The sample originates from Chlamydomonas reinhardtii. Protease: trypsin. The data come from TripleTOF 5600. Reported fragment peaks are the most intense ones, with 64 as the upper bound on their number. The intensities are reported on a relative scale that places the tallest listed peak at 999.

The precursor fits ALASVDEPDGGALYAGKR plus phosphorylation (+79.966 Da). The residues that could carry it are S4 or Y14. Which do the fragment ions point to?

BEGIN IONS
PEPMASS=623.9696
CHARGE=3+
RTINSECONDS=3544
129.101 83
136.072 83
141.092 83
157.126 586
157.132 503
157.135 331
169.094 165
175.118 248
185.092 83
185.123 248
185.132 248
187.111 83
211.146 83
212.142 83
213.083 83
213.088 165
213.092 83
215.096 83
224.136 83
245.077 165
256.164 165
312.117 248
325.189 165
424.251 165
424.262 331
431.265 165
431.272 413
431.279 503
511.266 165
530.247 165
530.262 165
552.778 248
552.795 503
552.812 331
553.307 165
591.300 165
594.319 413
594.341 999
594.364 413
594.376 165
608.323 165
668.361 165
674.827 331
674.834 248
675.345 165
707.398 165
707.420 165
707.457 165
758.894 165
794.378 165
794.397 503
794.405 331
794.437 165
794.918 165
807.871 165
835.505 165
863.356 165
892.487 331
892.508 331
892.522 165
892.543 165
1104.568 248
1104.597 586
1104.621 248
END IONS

Answer: S4 (ALAS[+79.9663]VDEPDGGALYAGKR). It is S4, and not Y14, that fits y11^2 at 552.795, y5 at 594.341 and y13^2 at 674.827.

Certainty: 99%
What each peak is:
157.14 a2
175.12 y1
185.13 b2
256.16 b3
325.19 b4-H3PO4
424.25 b5-H3PO4
431.27 y4
552.80 y11^2
591.30 parent-H3PO4^3
594.34 y5
674.83 y13^2
707.42 y6
794.40 y16-H3PO4^2
807.87 y15^2
863.36 b8
892.51 y9
1104.57 y11